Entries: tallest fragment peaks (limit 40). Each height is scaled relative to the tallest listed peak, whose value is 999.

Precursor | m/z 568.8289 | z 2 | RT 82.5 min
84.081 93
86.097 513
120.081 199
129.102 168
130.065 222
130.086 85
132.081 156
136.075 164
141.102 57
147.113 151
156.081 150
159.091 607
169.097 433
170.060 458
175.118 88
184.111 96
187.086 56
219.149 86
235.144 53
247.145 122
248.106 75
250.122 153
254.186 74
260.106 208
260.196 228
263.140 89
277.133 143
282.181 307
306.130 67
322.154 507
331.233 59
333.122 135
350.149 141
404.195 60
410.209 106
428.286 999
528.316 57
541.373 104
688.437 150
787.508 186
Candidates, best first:
1) WYVFLPAIK: 0.99
Modifications: none; Chemical formula: C60H85N11O11; Precursor error: +0.2 ppm; Explained intensity: 72%; Bonds covered: 7 of 8; Precursor neutral mass: 1135.643 Da; Stretches of unproven order: W1-Y2
Fragment assignments: 84.081 -> imm(K-NH3), 86.097 -> imm(L/I), 120.081 -> imm(F), 129.102 -> y1-H2O, 130.086 -> y1-NH3, 136.075 -> imm(Y), 141.102 -> int PA-CO, 147.113 -> y1, 159.091 -> imm(W), 169.097 -> int PA, 219.149 -> int VF-CO, 235.144 -> int YV-CO, 247.145 -> int VF, 260.196 -> y2, 263.140 -> int YV, 282.181 -> int LPA, 322.154 -> a2, 331.233 -> y3, 350.149 -> b2, 410.209 -> int YVF, 428.286 -> y4, 541.373 -> y5, 688.437 -> y6, 787.508 -> y7

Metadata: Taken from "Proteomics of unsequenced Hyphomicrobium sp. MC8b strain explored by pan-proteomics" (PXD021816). Taxon: Hyphomicrobium sp. MC8b. Experimental condition: strain: MC8b; material: cells; medium: mineral minimal medium; time: exponential phase; genome: PRJEB40967. Cleavage enzyme: trypsin. Spectrometer: Q Exactive HF.